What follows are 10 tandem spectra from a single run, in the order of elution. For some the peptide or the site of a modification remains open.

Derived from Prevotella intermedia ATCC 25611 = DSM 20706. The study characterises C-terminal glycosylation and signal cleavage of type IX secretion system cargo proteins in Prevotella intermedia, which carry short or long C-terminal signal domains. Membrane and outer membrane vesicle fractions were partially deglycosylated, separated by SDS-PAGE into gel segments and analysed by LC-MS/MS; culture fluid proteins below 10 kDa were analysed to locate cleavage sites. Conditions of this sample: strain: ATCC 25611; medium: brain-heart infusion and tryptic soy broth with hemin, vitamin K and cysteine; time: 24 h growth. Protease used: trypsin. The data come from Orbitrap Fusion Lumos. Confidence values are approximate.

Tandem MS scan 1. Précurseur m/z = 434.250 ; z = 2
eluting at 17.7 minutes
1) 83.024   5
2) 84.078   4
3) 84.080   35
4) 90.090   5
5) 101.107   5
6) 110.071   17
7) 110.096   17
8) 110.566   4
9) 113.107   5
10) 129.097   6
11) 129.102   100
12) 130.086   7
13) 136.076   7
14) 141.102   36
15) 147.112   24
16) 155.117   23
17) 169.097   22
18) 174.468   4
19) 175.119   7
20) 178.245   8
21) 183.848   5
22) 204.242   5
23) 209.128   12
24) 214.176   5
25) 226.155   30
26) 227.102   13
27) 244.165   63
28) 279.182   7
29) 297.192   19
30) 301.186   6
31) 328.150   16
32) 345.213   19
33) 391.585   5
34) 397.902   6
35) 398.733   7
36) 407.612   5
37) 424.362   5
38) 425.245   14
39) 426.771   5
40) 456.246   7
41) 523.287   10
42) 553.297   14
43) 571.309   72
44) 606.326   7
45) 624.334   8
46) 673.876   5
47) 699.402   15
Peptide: (+26)-AAKPETPK, leaning, 70%
Peak annotations: 129.102 -> y_1-H2O; 571.309 -> y_5; 244.165 -> y_2; 141.102 -> a_2; 84.080 -> immonium K-NH3; 226.155 -> y_2-H2O; 147.112 -> y_1; 169.097 -> b_2; 345.213 -> y_3; 297.192 -> b_3; 328.150 -> PET internal; 699.402 -> y_6; 553.297 -> y_5-H2O; 425.245 -> precursor-H2O++; 227.102 -> PE internal; 523.287 -> b_5; 624.334 -> b_6; 456.246 -> y_4-H2O; 279.182 -> b_3-H2O; 130.086 -> y_1-NH3; 606.326 -> b_6-H2O; 101.107 -> immonium K

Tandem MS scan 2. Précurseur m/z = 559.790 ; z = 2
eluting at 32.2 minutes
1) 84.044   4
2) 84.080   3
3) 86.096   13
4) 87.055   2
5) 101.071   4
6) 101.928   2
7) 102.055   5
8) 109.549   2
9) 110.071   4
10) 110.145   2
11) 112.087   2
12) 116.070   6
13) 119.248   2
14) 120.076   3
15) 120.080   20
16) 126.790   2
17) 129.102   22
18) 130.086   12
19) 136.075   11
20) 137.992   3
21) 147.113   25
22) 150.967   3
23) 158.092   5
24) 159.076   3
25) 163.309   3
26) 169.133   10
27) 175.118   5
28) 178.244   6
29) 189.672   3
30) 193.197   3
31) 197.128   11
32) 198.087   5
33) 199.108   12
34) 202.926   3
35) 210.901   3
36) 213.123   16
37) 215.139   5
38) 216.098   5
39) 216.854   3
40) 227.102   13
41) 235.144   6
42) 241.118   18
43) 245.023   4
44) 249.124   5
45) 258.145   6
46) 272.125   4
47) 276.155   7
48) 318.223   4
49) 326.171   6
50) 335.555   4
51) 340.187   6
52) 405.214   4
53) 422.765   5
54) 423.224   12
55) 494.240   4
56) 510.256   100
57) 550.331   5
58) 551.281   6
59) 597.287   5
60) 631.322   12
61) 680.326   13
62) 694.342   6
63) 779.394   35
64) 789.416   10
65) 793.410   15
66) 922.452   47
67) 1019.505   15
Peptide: VPE(me)VEQFEK, tentative, 50%; VPEVE(me)QFEK, doubtful, 35%
Positional isomers that this scan does not fully resolve.
Peak annotations for the leading candidate: 510.256 -> y_8++; 922.452 -> y_7; 779.394 -> y_6; 147.113 -> y_1; 129.102 -> y_1-H2O; 120.080 -> immonium F; 241.118 -> PE(me) internal; 213.123 -> PE(me)-CO internal; 1019.505 -> y_8; 680.326 -> y_5; 423.224 -> y_3; 130.086 -> y_1-NH3; 197.128 -> b_2; 169.133 -> a_2; 276.155 -> y_2; 258.145 -> y_2-H2O; 551.281 -> y_4; 340.187 -> b_3; 597.287 -> PE(me)VEQ internal; 102.055 -> immonium E; 84.044 -> immonium E-H2O; 101.071 -> immonium Q; 405.214 -> y_3-H2O; 84.080 -> immonium K-NH3

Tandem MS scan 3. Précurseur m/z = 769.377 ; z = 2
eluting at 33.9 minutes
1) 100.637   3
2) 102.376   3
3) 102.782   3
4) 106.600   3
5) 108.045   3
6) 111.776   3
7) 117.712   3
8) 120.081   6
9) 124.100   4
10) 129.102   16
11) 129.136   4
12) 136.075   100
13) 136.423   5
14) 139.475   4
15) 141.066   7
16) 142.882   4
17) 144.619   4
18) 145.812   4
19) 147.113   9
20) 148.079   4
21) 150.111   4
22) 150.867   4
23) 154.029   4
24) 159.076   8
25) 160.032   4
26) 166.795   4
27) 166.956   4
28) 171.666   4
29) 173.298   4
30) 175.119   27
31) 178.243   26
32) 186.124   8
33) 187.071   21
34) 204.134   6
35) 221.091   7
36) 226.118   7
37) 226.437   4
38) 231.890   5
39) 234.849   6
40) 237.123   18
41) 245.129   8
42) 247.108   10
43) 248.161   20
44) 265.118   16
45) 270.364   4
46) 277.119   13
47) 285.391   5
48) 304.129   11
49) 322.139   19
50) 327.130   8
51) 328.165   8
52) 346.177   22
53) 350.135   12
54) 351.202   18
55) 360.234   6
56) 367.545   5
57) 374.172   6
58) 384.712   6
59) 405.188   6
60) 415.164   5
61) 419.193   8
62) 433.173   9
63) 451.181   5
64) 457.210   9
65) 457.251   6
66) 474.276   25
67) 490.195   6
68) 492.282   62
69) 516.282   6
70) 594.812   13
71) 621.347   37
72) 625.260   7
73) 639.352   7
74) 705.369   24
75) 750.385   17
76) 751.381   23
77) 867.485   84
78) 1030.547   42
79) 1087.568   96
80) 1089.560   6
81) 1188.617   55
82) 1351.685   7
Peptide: GEYTGYVFFNK(cam)R, fairly confident, 90%
Chemical formula: C72H100N18O20; Monoisotopic mass: 1536.7361 Da; Share of listed intensity explained: 58%
Peak annotations: 136.075 -> immonium Y; 1087.568 -> y_8; 867.485 -> y_6; 1188.617 -> y_9; 1030.547 -> y_7; 621.347 -> y_4; 175.119 -> y_1; 474.276 -> y_3; 751.381 -> y_5-NH3; 187.071 -> b_2; 322.139 -> a_3; 237.123 -> YT-CO internal; 265.118 -> YT internal; 594.812 -> y_9++; 350.135 -> b_3; 247.108 -> YT-H2O internal; 433.173 -> b_4-H2O; 159.076 -> a_2; 221.091 -> GY internal; 1351.685 -> y_10; 360.234 -> y_2; 490.195 -> b_5-H2O; 457.251 -> y_3-NH3; 120.081 -> immonium F; 451.181 -> b_4

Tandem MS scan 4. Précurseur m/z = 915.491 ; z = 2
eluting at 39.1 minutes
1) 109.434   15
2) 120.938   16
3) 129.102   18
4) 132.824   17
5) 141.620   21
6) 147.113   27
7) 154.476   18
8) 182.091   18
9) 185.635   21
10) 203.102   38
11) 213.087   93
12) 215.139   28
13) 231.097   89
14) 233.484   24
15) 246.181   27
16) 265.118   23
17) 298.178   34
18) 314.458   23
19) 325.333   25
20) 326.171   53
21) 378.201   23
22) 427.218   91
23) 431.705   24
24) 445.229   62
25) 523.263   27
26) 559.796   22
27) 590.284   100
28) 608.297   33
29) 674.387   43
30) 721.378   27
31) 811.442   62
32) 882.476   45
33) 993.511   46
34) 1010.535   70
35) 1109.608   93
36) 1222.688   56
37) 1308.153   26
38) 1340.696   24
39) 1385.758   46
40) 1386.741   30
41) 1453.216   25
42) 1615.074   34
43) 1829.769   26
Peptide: (ac)-STITYLVQAHSVNGAVK, fairly confident, 85%
Chemical formula: C81H132N22O26; Monoisotopic mass: 1828.9683 Da; Share of listed intensity explained: 72%
Peak annotations: 590.284 -> b_5-H2O; 1109.608 -> y_11; 213.087 -> b_2-H2O; 427.218 -> b_4-H2O; 231.097 -> b_2; 1010.535 -> y_10; 811.442 -> y_8; 445.229 -> b_4; 1222.688 -> y_12; 326.171 -> b_3-H2O; 1385.758 -> y_13; 993.511 -> y_10-NH3; 882.476 -> y_9; 674.387 -> y_7; 203.102 -> a_2; 608.297 -> b_5; 215.139 -> TI internal; 246.181 -> y_2; 147.113 -> y_1; 721.378 -> b_6; 265.118 -> TY internal; 378.201 -> ITY internal; 129.102 -> y_1-H2O

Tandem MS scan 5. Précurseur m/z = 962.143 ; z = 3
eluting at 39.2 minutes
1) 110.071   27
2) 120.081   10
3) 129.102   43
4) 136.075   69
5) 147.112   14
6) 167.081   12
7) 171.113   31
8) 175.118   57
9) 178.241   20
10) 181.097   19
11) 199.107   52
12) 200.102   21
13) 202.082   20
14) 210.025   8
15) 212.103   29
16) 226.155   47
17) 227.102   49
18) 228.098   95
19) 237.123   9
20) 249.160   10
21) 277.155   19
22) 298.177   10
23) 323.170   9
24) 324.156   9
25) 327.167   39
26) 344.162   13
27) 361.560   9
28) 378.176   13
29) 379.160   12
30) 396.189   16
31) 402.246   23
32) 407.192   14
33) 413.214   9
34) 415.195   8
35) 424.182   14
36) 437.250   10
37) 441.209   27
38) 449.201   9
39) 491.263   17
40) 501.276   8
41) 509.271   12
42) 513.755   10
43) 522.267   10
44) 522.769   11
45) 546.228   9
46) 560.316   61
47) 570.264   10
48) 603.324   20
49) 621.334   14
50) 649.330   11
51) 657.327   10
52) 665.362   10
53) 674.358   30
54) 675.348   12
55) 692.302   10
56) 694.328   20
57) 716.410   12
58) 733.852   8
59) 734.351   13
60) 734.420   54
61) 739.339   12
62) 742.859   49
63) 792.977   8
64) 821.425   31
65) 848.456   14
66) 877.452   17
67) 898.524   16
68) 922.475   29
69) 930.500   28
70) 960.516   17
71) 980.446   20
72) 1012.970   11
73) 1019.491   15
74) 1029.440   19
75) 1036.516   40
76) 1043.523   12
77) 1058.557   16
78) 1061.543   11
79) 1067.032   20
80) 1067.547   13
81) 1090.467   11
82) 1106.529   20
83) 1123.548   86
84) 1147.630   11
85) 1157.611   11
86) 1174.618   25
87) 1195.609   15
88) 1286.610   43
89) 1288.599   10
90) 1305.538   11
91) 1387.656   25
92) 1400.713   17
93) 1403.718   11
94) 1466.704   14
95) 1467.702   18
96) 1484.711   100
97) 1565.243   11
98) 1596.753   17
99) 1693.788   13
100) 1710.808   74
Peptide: (+26)-SNVNPKPNPSLPEPTYSNTFNGTGGIR, fairly confident, 85%
Monoisotopic mass: 2883.4151 Da; Share of listed intensity explained: 68%
Peak annotations: 1484.711 -> y_14; 228.098 -> b_2; 1123.548 -> y_11; 1710.808 -> y_16; 136.075 -> immonium Y; 560.316 -> y_6; 175.118 -> y_1; 199.107 -> PT internal; 227.102 -> PE internal; 742.859 -> y_14++; 226.155 -> PK internal; 1286.610 -> y_12; 1036.516 -> y_10; 327.167 -> b_3; 171.113 -> GI internal; 821.425 -> y_8; 674.358 -> y_7; 922.475 -> y_9; 212.103 -> NP internal; 441.209 -> b_4; 1387.656 -> y_13; 1174.618 -> b_11; 402.246 -> y_4; 200.102 -> a_2; 202.082 -> SN internal; 694.328 -> y_13++; 1106.529 -> y_11-NH3; 181.097 -> PT-H2O internal; 1467.702 -> y_14-H2O isotope; 1400.713 -> b_13; 877.452 -> b_8; 396.189 -> PNPS internal; 1019.491 -> y_10-NH3; 621.334 -> PKPNPS internal; 1466.704 -> y_14-H2O; 424.182 -> b_4-NH3; 734.351 -> y_14-NH3++; 1693.788 -> y_16-NH3; 1043.523 -> b_10-H2O; 509.271 -> PNPSL internal; 649.330 -> b_6-NH3; 1061.543 -> b_10; 522.769 -> b_10-H2O++ isotope; 298.177 -> PSL internal; 437.250 -> NPKP internal; 657.327 -> y_7-NH3; 522.267 -> b_10-H2O++; 120.081 -> immonium F; 324.156 -> PEP internal; 449.201 -> PTYS internal; 413.214 -> a_4; 733.852 -> y_14-H2O++

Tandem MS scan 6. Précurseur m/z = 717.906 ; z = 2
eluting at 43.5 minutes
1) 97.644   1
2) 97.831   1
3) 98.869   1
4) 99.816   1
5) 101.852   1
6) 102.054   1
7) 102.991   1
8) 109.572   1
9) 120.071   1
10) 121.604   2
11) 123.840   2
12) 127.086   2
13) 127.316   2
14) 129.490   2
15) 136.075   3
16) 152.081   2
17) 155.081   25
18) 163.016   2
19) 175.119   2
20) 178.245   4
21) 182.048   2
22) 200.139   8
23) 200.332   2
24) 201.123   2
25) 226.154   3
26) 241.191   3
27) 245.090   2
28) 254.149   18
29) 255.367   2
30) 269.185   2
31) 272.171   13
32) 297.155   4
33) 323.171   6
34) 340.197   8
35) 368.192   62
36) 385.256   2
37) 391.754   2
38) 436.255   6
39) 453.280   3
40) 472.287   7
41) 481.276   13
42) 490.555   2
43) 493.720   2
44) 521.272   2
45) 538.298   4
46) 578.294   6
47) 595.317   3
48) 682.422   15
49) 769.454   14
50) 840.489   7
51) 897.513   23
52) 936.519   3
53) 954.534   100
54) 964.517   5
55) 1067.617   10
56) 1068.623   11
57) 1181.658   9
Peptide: (+26)-AGVNIGGASPLSIPR, fairly confident, 90%
Monoisotopic mass: 1433.7991 Da; Share of listed intensity explained: 82%
Peak annotations: 954.534 -> y_10; 368.192 -> b_4; 155.081 -> b_2; 897.513 -> y_9; 254.149 -> b_3; 682.422 -> y_6; 769.454 -> y_7; 272.171 -> y_2; 481.276 -> b_5; 1068.623 -> y_11 isotope; 1067.617 -> y_11; 1181.658 -> y_12; 340.197 -> a_4; 472.287 -> y_4; 840.489 -> y_8; 578.294 -> b_7-NH3; 538.298 -> b_6; 595.317 -> b_7; 453.280 -> a_5; 936.519 -> y_10-H2O; 226.154 -> a_3; 521.272 -> b_6-NH3; 175.119 -> y_1; 385.256 -> y_3; 201.123 -> LS internal; 127.086 -> a_2

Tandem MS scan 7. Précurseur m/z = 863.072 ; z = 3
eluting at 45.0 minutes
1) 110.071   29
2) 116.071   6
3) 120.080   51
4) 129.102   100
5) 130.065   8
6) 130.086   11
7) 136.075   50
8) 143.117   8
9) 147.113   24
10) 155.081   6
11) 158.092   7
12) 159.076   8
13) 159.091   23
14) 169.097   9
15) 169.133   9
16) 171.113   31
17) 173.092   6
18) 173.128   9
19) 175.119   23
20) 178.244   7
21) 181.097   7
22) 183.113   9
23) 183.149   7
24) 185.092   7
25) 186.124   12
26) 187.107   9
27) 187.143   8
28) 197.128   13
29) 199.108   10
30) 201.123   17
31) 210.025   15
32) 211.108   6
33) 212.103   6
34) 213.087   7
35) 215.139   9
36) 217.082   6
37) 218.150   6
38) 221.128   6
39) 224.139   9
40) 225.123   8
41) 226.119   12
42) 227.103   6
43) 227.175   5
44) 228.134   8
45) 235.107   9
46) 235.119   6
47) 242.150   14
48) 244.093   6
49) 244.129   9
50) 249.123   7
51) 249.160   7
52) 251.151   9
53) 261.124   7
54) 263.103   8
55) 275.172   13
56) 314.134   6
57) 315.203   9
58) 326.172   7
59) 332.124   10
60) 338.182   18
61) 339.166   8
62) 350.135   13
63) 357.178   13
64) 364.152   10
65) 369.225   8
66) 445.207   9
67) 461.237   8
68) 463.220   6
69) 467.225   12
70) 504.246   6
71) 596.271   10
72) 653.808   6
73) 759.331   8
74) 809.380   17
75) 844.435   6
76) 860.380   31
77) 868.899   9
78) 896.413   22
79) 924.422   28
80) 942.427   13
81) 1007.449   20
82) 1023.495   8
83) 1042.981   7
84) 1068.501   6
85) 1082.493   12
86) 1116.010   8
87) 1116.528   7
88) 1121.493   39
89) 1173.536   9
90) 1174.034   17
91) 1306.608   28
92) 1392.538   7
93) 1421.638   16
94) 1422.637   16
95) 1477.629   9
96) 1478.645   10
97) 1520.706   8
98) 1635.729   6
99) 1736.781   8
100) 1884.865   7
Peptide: (ac)-AKDFSLFTDVDGKNFTYEEYR, leaning, 65%; AK(ac)DFSLFTDVDGKNFTYEEYR, doubtful, 25%
Positional isomers that this scan does not fully resolve.
Peak annotations for the leading candidate: 120.080 -> immonium F; 136.075 -> immonium Y; 1121.493 -> y_8; 860.380 -> y_6; 1306.608 -> y_10; 175.119 -> y_1; 1007.449 -> y_7; 338.182 -> y_2; 1174.034 -> y_19++ isotope; 1422.637 -> y_11 isotope; 1421.638 -> y_11; 242.150 -> b_2; 350.135 -> DFS internal; 357.178 -> b_3; 942.427 -> y_15++; 467.225 -> y_3; 332.124 -> DFS-H2O internal; 364.152 -> FTD internal; 596.271 -> y_4; 1173.536 -> y_19++; 224.139 -> b_2-H2O; 868.899 -> y_14++; 759.331 -> y_5; 1116.010 -> y_18++; 1520.706 -> y_12; 339.166 -> b_3-H2O; 1736.781 -> y_14; 225.123 -> b_2-NH3; 158.092 -> y_1-NH3; 1635.729 -> y_13; 653.808 -> y_10++; 463.220 -> DFSL internal; 504.246 -> b_4

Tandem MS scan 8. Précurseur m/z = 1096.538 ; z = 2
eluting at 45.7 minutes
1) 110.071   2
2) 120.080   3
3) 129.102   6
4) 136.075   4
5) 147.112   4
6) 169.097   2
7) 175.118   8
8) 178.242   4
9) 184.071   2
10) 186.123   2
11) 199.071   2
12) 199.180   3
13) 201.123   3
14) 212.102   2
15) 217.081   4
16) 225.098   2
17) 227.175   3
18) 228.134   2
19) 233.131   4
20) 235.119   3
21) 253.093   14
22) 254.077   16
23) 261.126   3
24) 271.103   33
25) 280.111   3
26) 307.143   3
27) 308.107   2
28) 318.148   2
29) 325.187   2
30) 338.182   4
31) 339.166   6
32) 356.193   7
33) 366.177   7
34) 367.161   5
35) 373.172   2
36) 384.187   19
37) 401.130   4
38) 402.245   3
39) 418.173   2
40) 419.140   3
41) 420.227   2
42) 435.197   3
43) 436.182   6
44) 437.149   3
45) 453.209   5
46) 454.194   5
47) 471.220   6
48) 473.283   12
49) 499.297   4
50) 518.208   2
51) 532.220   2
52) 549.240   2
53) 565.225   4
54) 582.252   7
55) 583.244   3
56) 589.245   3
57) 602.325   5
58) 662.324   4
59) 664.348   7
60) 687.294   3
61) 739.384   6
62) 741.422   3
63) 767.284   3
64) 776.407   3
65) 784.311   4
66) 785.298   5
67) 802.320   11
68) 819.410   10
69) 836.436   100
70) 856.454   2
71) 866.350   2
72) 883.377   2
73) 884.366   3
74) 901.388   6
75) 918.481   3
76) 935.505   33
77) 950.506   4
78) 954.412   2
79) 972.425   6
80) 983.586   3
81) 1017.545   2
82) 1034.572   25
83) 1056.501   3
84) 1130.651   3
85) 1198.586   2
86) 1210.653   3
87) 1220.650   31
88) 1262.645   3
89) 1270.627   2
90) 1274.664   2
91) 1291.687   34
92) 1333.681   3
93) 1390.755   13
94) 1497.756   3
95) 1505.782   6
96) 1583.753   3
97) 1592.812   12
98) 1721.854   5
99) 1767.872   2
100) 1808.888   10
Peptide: (ac)-NNLSESDVAWVVPHEANLR, leaning, 65%
Peak annotations: 836.436 -> y_7; 1291.687 -> y_11; 935.505 -> y_8; 271.103 -> b_2; 1220.650 -> y_10; 1034.572 -> y_9; 384.187 -> b_3; 254.077 -> b_2-NH3; 253.093 -> b_2-H2O; 1390.755 -> y_12; 473.283 -> y_4; 1592.812 -> y_14; 802.320 -> b_7; 1808.888 -> y_16; 819.410 -> y_7-NH3; 175.118 -> y_1; 366.177 -> b_3-H2O; 582.252 -> b_5-H2O; 356.193 -> a_3; 471.220 -> b_4; 1505.782 -> y_13; 901.388 -> b_8; 739.384 -> y_6; 972.425 -> b_9; 1721.854 -> y_15; 367.161 -> b_3-NH3; 602.325 -> y_5; 454.194 -> b_4-NH3; 453.209 -> b_4-H2O; 785.298 -> b_7-NH3; 662.324 -> PHEANL internal; 217.081 -> SE internal; 784.311 -> b_7-H2O; 884.366 -> b_8-NH3; 435.197 -> PHEA internal; 235.119 -> PH internal; 402.245 -> y_3; 201.123 -> LS internal; 419.140 -> SESD internal; 918.481 -> y_8-NH3; 687.294 -> b_6; 883.377 -> b_8-H2O; 199.071 -> SE-H2O internal; 228.134 -> NL internal; 549.240 -> PHEAN internal; 373.172 -> SDVA internal; 110.071 -> immonium H; 954.412 -> b_9-H2O; 1274.664 -> y_11-NH3; 1017.545 -> y_9-NH3

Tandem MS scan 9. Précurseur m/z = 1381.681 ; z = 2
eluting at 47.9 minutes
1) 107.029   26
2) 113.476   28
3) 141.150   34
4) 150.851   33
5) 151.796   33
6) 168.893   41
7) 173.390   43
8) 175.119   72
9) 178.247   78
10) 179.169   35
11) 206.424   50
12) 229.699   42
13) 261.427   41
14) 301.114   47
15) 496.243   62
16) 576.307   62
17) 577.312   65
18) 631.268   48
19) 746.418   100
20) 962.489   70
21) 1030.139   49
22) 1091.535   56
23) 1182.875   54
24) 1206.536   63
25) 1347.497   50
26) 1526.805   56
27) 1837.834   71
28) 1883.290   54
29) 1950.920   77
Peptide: AQQGDLVVLTSNTVEDETDAVAATSAR via the M+1 peak, fairly confident, 90%
Chemical formula: C113H189N33O47; Monoisotopic mass: 2760.3414 Da; Share of listed intensity explained: 40%
Peak annotations: 746.418 -> y_8; 1950.920 -> y_19; 175.119 -> y_1; 1837.834 -> y_18; 962.489 -> y_10; 577.312 -> y_6 isotope; 576.307 -> y_6; 1091.535 -> y_11; 301.114 -> QGD internal

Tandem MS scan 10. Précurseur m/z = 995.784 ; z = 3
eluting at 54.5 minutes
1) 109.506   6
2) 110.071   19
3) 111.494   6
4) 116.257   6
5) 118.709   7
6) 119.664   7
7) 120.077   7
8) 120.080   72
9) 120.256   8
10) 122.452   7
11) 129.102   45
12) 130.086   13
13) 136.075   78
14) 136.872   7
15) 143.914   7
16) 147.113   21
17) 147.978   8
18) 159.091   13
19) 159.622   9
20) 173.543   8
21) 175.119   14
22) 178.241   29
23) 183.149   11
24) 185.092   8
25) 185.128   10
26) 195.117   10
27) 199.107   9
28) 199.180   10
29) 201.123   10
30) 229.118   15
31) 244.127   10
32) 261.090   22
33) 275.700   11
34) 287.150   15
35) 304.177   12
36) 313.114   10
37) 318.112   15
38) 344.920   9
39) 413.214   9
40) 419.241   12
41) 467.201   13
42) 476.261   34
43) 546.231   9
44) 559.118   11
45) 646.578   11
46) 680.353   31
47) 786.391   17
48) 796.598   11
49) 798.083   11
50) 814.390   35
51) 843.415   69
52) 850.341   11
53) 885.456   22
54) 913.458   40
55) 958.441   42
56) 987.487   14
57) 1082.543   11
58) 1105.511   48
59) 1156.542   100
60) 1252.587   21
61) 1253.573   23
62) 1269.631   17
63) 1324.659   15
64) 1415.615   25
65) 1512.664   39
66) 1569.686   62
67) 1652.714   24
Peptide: FRYPSYVQDIM(ox)GPM(diox)FFDYGFGPFR, fairly confident, 90%
Chemical formula: C142H189N31O37S2; Monoisotopic mass: 2984.3302 Da; Share of listed intensity explained: 64%; Protein match: Urocanate hydratase (hutU, A0A2A6EE48); Protein positions: 419-442
Peak annotations: 1156.542 -> b_9; 136.075 -> immonium Y; 120.080 -> immonium F; 843.415 -> y_7; 1569.686 -> y_13; 1105.511 -> y_9; 958.441 -> y_8; 913.458 -> b_7; 1512.664 -> y_12; 814.390 -> b_6; 476.261 -> y_4; 680.353 -> y_6; 1415.615 -> y_11; 1652.714 -> y_14-CH4SO; 261.090 -> PM(diox) internal; 1252.587 -> y_10; 786.391 -> a_6; 1269.631 -> b_10; 318.112 -> GPM(diox) internal; 229.118 -> DI internal; 287.150 -> b_2-NH3; 175.119 -> y_1; 419.241 -> y_3; 304.177 -> b_2; 201.123 -> DI-CO internal; 185.092 -> PS internal